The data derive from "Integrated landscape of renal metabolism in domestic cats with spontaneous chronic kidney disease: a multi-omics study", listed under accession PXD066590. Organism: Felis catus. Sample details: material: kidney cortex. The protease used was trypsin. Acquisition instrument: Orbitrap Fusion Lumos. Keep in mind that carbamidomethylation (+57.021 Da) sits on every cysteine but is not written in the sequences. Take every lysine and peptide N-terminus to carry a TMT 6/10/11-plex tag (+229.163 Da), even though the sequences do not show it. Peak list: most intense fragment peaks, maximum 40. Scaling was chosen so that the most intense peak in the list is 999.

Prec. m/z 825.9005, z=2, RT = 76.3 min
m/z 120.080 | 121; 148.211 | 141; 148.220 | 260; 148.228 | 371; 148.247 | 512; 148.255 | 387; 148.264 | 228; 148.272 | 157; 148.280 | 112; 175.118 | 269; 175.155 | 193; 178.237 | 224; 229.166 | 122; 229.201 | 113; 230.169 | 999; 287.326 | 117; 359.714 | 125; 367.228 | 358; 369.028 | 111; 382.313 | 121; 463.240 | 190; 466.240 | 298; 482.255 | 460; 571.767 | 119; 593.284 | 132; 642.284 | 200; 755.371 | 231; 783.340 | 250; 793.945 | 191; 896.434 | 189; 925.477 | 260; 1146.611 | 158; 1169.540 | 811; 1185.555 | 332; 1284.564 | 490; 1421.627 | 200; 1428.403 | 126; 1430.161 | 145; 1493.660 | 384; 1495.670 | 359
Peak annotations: 120.080 = immonium F, 175.118 = y(1), 230.169 = cleaved tag, 367.228 = b(1), 463.240 = b(6)++, 466.240 = y(4), 482.255 = b(2), 593.284 = b(8)++, 642.284 = b(3), 755.371 = b(4), 783.340 = y(7), 896.434 = y(8), 925.477 = b(6), 1169.540 = y(10), 1185.555 = b(8), 1284.564 = y(11)
Call: HDCLLGMEFSGR
Probability: 99%
Modified residues: only the fixed ones
Precursor error: +0.5 ppm
Explained intensity: 53%
Backbone bonds with an ion: 8 of 11
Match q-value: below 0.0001
Protein's organism: Felis catus
Measured neutral mass: 1649.786 Da
Residues the ladder does not order: M7-E8, F9-G11